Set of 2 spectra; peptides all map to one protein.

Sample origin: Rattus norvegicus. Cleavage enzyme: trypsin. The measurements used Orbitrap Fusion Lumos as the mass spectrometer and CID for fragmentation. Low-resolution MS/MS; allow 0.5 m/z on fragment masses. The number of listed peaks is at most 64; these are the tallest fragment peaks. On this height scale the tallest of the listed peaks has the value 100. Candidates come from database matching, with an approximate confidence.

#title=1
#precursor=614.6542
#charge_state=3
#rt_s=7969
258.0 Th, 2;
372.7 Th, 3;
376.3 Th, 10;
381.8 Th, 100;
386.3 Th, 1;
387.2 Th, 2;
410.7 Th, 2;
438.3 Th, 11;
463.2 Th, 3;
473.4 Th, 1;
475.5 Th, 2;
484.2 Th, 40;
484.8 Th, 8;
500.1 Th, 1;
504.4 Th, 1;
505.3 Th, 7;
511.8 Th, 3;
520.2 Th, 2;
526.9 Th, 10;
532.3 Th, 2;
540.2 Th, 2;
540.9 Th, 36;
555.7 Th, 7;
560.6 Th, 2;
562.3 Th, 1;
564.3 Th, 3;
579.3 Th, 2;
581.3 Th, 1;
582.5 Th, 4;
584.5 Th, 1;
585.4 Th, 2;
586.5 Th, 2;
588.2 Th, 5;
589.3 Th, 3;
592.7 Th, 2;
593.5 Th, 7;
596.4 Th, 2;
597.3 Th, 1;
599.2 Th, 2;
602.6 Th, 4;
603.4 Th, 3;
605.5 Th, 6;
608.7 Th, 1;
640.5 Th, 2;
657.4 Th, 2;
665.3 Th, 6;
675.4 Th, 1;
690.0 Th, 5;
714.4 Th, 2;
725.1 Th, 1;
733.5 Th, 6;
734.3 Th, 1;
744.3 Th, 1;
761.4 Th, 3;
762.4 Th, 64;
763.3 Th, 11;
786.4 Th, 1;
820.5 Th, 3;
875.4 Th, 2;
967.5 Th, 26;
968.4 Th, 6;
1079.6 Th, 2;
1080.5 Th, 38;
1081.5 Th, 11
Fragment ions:
376.3 y1+
505.3 y2+
665.3 y3+
762.4 y4+
381.8 y4++
438.3 y5++
511.8 y6++
593.5 y7++
820.5 b5+
967.5 b6+
484.2 b6++
1080.5 b7+
540.9 b7++
763.3 y4+ 13C
968.4 b6+ 13C
1081.5 b7+ 13C
Top hit: (+229.16)-IQGEYM(+15.99)IPC(+57.02)EK(+229.16)
Posterior probability: 99%

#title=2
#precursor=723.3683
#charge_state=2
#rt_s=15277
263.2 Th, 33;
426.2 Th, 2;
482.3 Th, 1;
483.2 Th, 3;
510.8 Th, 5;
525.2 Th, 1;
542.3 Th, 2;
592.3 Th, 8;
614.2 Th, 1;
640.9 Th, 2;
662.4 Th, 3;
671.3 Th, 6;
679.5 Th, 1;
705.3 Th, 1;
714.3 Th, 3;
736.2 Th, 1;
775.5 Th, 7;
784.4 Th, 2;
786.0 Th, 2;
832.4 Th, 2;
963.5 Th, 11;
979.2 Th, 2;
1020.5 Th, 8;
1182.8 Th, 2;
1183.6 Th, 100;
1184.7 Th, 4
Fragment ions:
263.2 y2+
426.2 y3+
483.2 y4+
671.3 y6+
784.4 y7+
662.4 b4+
775.5 b5+
832.4 b6+
963.5 b7+
1020.5 b8+
1183.6 b9+
714.3 precursor-H2O++
1184.7 b9+ 13C
Top hit: (+229.16)-FDGILGMGYPF
Posterior probability: 99%

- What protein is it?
  Cathepsin D (Ctsd, P24268).

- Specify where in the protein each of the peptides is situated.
  FDGILGMGYPF (190-200), IQGEYMIPCEK (316-326).

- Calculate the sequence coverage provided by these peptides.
  Residues covered: 22; residues in the protein: 407; coverage: 5%.